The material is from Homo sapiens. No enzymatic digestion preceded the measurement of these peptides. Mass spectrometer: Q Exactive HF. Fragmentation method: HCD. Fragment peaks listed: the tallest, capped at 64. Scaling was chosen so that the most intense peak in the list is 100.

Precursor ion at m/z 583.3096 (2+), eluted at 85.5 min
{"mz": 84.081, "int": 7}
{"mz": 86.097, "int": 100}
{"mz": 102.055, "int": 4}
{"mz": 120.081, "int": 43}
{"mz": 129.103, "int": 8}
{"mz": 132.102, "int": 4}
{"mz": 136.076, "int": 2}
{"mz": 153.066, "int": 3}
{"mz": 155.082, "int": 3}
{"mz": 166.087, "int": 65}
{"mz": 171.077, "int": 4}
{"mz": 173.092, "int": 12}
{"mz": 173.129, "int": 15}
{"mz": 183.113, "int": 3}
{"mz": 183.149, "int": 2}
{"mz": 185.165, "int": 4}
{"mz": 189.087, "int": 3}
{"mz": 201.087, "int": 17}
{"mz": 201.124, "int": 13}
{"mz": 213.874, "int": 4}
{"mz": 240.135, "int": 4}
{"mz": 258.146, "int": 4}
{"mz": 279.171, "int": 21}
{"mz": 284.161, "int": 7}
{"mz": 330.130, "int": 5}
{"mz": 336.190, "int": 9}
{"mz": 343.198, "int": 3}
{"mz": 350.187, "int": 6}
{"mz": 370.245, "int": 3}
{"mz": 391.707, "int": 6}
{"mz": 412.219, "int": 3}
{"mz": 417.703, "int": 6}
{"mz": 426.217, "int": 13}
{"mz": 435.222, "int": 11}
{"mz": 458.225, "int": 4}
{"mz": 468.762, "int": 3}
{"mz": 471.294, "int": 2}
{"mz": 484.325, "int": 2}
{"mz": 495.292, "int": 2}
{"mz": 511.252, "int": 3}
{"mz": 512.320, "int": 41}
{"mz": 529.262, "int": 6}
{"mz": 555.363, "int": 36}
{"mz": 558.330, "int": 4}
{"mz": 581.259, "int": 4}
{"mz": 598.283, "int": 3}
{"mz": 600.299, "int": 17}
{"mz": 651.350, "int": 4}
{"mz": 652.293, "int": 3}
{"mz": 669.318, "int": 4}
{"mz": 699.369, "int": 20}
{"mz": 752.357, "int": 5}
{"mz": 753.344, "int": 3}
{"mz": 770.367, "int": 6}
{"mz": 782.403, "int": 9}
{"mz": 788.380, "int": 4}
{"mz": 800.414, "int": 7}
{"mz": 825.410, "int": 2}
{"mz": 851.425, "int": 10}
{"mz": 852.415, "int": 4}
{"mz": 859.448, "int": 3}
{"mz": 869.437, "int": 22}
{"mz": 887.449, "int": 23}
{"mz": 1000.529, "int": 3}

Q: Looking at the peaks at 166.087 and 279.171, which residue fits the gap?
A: The spacing of 113.084 matches leucine or isoleucine (L/I), whose residue mass is 113.084.

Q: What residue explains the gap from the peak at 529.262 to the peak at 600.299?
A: For a gap of 71.037, the match is alanine (A), with residue mass 71.037.

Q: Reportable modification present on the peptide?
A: The answer is no.

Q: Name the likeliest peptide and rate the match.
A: {"AEEKAAVTSLF": 0.99}

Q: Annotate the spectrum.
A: 84.081 = K-NH3 immonium, 86.097 = L/I immonium, 102.055 = E immonium, 120.081 = F immonium, 166.087 = y1, 171.077 = TS-H2O internal, 173.092 = a2, 173.129 = VT-CO internal, 183.113 = VT-H2O internal, 189.087 = TS internal, 201.087 = b2, 201.124 = VT internal, 240.135 = EK-H2O internal, 258.146 = EK internal, 279.171 = y2, 330.130 = b3, 343.198 = AAVT internal, 350.187 = b7++, 370.245 = KAAV internal, 391.707 = b8-H2O++, 435.222 = b9-H2O++, 458.225 = b4, 511.252 = b5-H2O, 529.262 = b5, 600.299 = b6, 699.369 = b7, 782.403 = b8-H2O, 800.414 = b8, 859.448 = a9, 869.437 = b9-H2O, 887.449 = b9, 1000.529 = b10

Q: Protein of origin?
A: Hemoglobin fetal subunit beta (P02081, Bos taurus), residues 4 to 14.

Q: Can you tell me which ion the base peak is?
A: The ion L/I immonium accounts for m/z 86.097: the immonium ion of leucine or isoleucine.

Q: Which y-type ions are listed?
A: y1 and y2.

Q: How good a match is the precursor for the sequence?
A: The calculated value is m/z 583.3086, and the resulting error is +1.7 ppm.